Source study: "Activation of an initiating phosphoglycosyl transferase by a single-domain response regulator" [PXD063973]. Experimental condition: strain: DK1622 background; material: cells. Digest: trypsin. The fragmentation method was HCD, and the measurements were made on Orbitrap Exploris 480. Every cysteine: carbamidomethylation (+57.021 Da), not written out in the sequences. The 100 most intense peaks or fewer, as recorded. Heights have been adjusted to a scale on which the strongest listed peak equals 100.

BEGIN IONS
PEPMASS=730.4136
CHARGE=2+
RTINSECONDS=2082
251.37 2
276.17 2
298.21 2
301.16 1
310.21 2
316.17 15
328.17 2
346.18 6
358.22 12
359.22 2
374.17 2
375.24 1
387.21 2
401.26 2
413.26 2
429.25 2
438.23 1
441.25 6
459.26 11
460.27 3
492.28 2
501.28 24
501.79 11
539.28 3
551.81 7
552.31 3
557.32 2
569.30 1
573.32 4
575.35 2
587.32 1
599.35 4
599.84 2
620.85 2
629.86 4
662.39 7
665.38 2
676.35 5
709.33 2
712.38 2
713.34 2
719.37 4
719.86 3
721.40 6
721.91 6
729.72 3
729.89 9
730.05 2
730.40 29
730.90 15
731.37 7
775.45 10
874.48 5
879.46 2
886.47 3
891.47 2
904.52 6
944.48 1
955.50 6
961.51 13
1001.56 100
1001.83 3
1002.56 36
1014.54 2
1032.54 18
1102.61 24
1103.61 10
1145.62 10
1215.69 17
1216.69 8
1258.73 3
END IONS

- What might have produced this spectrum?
  LMLTPELSSLVTR (prob. 0.99)

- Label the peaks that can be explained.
  276.17 = y_2 +TR, 375.24 = y_3 +V, 575.35 = y_5 +SL, 662.39 = y_6 +S, 904.52 = y_8 +EL, 1001.56 = y_9 +P, 501.28 = y_9(2+), 1102.61 = y_10 +T, 551.81 = y_10(2+), 1215.69 = y_11 +L, 358.22 = b_3 +LML, 459.26 = b_4 +T, 492.28 = y_9-18(2+), 599.35 = y_11-18(2+), 441.25 = b_4-18, 721.40 = p-18(2+), 721.91 = p-17(2+), 328.17 = internal MLT-18, 346.18 = internal MLT, 359.22 = b_3 isotope, 460.27 = b_4 isotope, 501.79 = y_9(2+) isotope, 552.31 = y_10(2+) isotope, 1002.56 = y_9 isotope, 1103.61 = y_10 isotope, 1216.69 = y_11 isotope